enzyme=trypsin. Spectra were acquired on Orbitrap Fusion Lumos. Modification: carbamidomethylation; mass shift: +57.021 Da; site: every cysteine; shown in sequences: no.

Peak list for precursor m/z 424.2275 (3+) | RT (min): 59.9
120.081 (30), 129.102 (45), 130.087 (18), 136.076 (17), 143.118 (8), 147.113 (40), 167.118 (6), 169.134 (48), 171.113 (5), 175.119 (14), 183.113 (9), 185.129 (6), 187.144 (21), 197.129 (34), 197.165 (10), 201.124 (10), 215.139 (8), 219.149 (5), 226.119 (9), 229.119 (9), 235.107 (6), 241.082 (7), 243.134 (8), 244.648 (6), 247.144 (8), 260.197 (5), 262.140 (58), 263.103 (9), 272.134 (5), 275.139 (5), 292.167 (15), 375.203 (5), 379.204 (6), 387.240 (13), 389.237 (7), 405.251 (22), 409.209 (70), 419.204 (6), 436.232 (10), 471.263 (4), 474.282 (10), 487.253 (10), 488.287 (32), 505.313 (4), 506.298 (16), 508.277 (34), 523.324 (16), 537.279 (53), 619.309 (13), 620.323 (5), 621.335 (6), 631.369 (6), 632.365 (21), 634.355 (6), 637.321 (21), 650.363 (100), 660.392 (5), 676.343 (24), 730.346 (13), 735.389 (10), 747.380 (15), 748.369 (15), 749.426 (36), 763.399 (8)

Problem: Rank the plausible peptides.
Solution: KYLTQEVFDK
Estimated probability: 0.99

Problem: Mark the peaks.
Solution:
ion	m/z
imm F	120.081
y1-H2O	129.102
y1-NH3	130.087
imm Y	136.076
y1	147.113
b4-H2O^2+	244.648
y2	262.140
b2-NH3	275.139
b2	292.167
b3-H2O	387.240
b3	405.251
y3	409.209
b4-H2O	488.287
b4	506.298
y4	508.277
y5-H2O	619.309
b5	634.355
y5	637.321
b6	763.399

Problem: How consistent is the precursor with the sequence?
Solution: Theory gives m/z 424.2274; the error is then +0.1 ppm.

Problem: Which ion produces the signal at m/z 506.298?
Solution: Assignment for m/z 506.298: b4, i.e. the first 4 residues (KYLT), charge 1+.

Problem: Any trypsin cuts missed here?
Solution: 1 in total, after K1.